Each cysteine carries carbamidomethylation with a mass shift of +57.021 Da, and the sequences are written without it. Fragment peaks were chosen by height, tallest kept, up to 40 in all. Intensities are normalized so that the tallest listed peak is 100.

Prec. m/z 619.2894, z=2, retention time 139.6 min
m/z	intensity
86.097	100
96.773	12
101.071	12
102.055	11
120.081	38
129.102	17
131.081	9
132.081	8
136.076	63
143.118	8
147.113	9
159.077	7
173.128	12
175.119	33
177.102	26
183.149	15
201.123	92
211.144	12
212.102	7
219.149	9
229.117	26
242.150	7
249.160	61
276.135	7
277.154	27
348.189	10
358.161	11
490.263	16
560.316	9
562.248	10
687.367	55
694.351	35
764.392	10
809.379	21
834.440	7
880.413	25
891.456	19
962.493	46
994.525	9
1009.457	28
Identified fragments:
y1 +R: 175.119
y4 +SID: 490.263
y6 +GF: 694.351
y7 +D: 809.379
y8 +A: 880.413
y9 +E: 1009.457
b2 +DI: 229.117
b3 +E: 358.161
a2: 201.123
Imm-L/I: 86.097
Imm-E: 102.055
Imm-F: 120.081
Best match: DIEADGFSIDR
ID confidence: firm, 99%
Next best: none
Calculated mass: 1236.5622 Da
Mass error: +1.6 ppm
Share of listed intensity explained: 46%
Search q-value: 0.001
Measured neutral mass: 1236.564 Da
Probably co-isolated: LYAGFPLENSK [z=2] - y1 147.113, b2 277.154, b3 348.189, y6 687.367, y7 834.440, b8 891.456, y9 962.493

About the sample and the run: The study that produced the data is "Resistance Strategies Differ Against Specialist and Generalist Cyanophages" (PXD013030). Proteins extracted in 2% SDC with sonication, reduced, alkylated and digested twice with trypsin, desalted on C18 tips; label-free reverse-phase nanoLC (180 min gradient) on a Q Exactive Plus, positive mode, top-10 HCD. Sample conditions: organism: Synechococcus; treatment: cyanophage infection. The protease used was trypsin. Fragmented by HCD.